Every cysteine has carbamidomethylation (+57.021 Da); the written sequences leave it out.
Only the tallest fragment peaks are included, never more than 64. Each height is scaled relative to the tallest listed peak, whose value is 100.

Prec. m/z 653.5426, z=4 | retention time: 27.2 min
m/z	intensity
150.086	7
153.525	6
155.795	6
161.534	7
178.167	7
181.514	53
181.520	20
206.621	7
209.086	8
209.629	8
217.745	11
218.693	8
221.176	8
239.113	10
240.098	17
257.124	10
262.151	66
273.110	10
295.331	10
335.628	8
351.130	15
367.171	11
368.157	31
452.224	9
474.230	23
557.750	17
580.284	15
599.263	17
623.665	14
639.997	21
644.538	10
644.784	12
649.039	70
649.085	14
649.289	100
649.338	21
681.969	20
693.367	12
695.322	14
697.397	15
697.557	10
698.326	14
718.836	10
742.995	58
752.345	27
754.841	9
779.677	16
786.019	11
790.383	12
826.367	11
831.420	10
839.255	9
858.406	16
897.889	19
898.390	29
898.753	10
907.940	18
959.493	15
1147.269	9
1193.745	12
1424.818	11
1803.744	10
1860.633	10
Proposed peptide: QQQPSFTGSM(ox)NSFHTEGEKPDSR
P(correct): 90%
Mass error: +0.3 ppm | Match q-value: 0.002 | From protein: Guanylate cyclase domain-containing protein (CHLRE_01g030500v5, A0A2K3E6N8)
Peak labels: y2+ (262.151), y4+ (474.230), y12++ (695.322), y13++ (752.345), y16++ (897.889), y20+++ (742.995), b2+ (257.124), b2-H2O+ (239.113), b2-NH3+ (240.098), b3-H2O+ (367.171), b3-NH3+ (368.157), b6-H2O+ (698.326), prec-H2O++++ (649.039), prec-NH3++++ (649.289), y16++ iso1 (898.390)
Looks chimeric with: LRTPGTAVVHDREIEGGELQYNR (4+, m/z 653.34): y3+ (452.224), y4+ (580.284), y5+ (693.367), b7+ (697.397)

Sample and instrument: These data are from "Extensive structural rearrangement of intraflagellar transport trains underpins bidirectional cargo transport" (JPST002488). The biological source of the sample is Chlamydomonas reinhardtii. Experimental condition: strain: CC-4422 (dhc1b-3, mt+); genotype: dhc1b-3 temperature-sensitive dynein-2 heavy chain mutant; material: cilia; treatment: 34 °C for 10 hours, in situ DSSO cross-linking; medium: Tris-acetate-phosphate (TAP); extract: DSSO cross-linked peptides, size exclusion chromatography fraction; fraction: SEC C4. Enzyme: trypsin. What were the spectra measured on? Orbitrap Eclipse.